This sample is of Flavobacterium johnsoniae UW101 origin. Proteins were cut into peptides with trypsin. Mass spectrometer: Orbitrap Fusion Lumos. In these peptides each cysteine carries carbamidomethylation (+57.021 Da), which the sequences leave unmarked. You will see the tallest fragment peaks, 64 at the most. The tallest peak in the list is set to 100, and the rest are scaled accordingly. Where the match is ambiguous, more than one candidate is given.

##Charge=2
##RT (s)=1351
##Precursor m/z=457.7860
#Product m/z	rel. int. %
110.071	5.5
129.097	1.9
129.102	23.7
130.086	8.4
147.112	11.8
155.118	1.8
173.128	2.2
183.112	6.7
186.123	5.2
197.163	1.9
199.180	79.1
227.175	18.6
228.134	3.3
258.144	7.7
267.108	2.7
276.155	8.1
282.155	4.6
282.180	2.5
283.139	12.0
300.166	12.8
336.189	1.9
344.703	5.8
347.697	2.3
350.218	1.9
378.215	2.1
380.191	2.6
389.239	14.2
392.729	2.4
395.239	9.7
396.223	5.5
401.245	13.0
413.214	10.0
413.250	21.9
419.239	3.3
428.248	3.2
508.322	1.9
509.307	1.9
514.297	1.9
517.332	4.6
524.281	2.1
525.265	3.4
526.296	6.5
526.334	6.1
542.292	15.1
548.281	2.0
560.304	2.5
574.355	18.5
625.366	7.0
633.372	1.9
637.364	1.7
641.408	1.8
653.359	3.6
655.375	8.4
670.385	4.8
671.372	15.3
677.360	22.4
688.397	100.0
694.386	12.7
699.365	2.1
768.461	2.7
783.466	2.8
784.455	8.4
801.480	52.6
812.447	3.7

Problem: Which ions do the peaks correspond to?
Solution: 147.112 y1 +K | 276.155 y2 +E | 389.239 y3 +L | 517.332 y4 +K | 574.355 y5 +G | 688.397 y6 +N | 344.703 y6^2 | 801.480 y7 +L | 401.245 y7^2 | 227.175 b2 +IL | 526.334 b5 +NGK | 768.461 b7 +LE | 129.102 y1-H2O | 130.086 y1-NH3 | 258.144 y2-H2O | 670.385 y6-H2O | 671.372 y6-NH3 | 336.189 y6-NH3^2 | 783.466 y7-H2O | 784.455 y7-NH3 | 392.729 y7-NH3^2 | 508.322 b5-H2O | 509.307 b5-NH3 | 199.180 a2 | 186.123 int(GK) | 228.134 int(LN) | 300.166 int(NGK) | 413.250 int(LNGK) | 428.248 int(GKLE)

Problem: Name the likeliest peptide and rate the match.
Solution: ILNGKLEK 0.99

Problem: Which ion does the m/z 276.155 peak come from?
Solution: The ion observed at m/z 276.155 is y2. It represents the last 2 residues (EK), charge 1+.